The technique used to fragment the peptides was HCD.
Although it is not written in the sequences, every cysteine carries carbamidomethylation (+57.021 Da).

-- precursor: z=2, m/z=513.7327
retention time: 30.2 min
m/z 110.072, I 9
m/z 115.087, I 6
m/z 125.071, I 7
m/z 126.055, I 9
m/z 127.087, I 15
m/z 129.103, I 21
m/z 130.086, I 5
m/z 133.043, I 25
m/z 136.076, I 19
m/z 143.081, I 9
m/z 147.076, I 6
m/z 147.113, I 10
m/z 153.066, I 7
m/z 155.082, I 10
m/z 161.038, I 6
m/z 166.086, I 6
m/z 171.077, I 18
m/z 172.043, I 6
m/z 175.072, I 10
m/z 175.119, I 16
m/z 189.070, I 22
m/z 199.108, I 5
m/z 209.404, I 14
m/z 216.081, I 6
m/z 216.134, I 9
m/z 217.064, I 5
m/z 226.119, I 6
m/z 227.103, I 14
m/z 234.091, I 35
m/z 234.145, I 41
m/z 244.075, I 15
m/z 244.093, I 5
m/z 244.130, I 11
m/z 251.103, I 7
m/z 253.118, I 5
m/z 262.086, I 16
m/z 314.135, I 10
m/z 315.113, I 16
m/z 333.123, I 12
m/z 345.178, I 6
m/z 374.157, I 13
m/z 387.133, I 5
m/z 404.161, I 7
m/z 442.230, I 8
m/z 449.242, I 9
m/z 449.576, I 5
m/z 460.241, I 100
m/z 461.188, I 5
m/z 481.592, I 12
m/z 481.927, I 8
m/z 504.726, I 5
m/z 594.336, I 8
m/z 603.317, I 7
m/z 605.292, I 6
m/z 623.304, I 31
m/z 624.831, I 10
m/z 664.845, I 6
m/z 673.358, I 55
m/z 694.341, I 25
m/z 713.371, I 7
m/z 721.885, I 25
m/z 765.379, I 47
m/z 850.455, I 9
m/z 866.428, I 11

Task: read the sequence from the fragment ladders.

Precursor m/z 513.7327 at 2+ works out to 1025.451 Da neutral mass.

y-ion series, C-terminus onward, starting at 19.018 (water plus a proton):
y1 147.113: +128.095 = K
y2 234.145: +87.032 = S
y4 460.241: +226.096 = tentatively E + P, order unknown
y5 623.304: +163.063 = Y
y6 694.341: +71.037 = A
y7 765.379: +71.038 = A
y8 866.428: +101.049 = T
Gap from the last y ion to MH+: 160.03 = C(+57.02)

Series: b; read from: N-terminus; start: a proton (1.007):
b2 262.086: +261.079 = tentatively C(+57.02) + T, or M(+15.99) + N, order unknown
b3 333.123: +71.037 = A
b4 404.161: +71.038 = A

These singly charged ions give only part of the sequence: CTAAY[gap 226.096]SK.

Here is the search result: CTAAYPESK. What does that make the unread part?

PE weighs 226.095, for the gap of 226.096.
Whole peptide: calculated 1025.449 Da, measured 1025.451.

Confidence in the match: 99%
Ions assigned:
115.087,AA-CO internal
129.103,y1-H2O+
130.086,y1-NH3+
133.043,a1+
136.076,Imm-Y
143.081,AA internal
147.113,y1+
199.108,PE-CO internal
216.134,y2-H2O+
226.119,TAA-H2O internal
227.103,PE internal
234.091,a2+
234.145,y2+
244.075,b2-H2O+
244.130,TAA internal
262.086,b2+
314.135,PES internal
315.113,b3-H2O+
333.123,b3+
345.178,y3-H2O+
404.161,b4+
442.230,y4-H2O+
460.241,y4+
504.726,parent-H2O++
605.292,y5-H2O+
623.304,y5+
694.341,y6+
765.379,y7+
866.428,y8+